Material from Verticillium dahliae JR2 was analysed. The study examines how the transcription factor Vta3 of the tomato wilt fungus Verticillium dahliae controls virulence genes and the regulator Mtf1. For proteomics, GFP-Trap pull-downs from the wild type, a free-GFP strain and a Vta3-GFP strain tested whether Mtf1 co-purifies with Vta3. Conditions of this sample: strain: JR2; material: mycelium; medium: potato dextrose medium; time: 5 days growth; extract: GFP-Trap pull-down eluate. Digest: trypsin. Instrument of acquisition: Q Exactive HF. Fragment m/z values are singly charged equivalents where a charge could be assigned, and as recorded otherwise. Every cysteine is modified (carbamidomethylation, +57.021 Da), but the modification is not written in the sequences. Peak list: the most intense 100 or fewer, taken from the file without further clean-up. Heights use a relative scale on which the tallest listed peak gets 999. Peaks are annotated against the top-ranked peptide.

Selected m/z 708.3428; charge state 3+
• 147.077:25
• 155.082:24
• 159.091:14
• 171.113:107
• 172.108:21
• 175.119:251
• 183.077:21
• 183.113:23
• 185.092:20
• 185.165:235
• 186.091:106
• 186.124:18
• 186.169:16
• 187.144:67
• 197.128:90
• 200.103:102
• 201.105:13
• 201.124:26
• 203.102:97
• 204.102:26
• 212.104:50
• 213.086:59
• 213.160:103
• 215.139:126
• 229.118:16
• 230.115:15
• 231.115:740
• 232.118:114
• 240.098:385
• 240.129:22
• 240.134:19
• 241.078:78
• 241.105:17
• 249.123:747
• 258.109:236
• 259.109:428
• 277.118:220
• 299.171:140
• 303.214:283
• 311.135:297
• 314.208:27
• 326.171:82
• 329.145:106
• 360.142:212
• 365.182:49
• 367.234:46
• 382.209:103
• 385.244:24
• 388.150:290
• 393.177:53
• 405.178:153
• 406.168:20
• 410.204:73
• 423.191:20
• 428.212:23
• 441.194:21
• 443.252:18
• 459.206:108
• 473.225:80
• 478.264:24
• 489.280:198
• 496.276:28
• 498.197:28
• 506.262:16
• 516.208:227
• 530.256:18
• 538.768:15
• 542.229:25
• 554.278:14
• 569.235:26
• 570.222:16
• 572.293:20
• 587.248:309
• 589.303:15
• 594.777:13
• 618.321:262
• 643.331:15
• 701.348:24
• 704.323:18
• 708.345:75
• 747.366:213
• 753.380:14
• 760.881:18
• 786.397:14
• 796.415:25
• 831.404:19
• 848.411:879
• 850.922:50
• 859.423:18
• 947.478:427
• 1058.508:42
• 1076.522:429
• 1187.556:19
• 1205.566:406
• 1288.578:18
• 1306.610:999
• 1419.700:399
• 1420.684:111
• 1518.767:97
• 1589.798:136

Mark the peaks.
m/z 1306.610: y11
m/z 848.411: y7
m/z 249.123: a2
m/z 1076.522: y9
m/z 259.109: b2-H2O
m/z 947.478: y8
m/z 1205.566: y10
m/z 1419.700: y12
m/z 240.098: int. EQ-H2O
m/z 587.248: b5-H2O
m/z 311.135: int. EQA-H2O
m/z 388.150: b3-H2O
m/z 303.214: y2
m/z 618.321: y5
m/z 175.119: y1
m/z 258.109: int. EQ
m/z 185.165: int. VI-CO
m/z 516.208: b4-H2O
m/z 277.118: b2
m/z 747.366: y6
m/z 360.142: int. TEE
m/z 489.280: y4
m/z 405.178: int. FEQ
m/z 299.171: int. QAV
m/z 1589.798: y14
m/z 215.139: int. IT
m/z 459.206: int. TEEV
m/z 171.113: int. AV
m/z 329.145: int. EQA
m/z 213.160: int. VI
m/z 200.103: int. QA
m/z 1518.767: y13
m/z 197.128: int. IT-H2O
m/z 473.225: int. ITEE
m/z 708.345: p+++
m/z 187.144: int. IT-CO
m/z 850.922: y15-NH3++
m/z 365.182: y6-H2O++
m/z 1058.508: y9-H2O
m/z 314.208: int. VIT
m/z 201.124: int. VT
m/z 701.348: y12-H2O++
m/z 385.244: int. AVIT
m/z 183.113: int. VT-H2O
m/z 428.212: int. EQAV
m/z 172.108: int. QA-CO
m/z 1187.556: y10-H2O
m/z 530.256: y9-NH3++
m/z 704.323: b6
m/z 859.423: y15++
m/z 443.252: int. VITE
m/z 229.118: int. EV
m/z 186.169: int. VI-CO iso1
m/z 230.115: int. EQ-CO
m/z 538.768: y9++
m/z 786.397: y14-H2O++
m/z 594.777: y10-NH3++
m/z 201.105: int. QA iso1

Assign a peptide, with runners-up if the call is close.
EFEQAVITEEVTEEGEKR
Confidence: 99%

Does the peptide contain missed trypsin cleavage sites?
Yes; the enzyme missed 1, after K17.

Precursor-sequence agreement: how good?
That is an error of 0.0 ppm, since the calculated m/z is 708.3428.

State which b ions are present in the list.
b2 and b6.

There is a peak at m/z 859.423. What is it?
Ion y15++ is the peak at m/z 859.423: the last 15 residues (QAVITEEVTEEGEKR), charge 2+.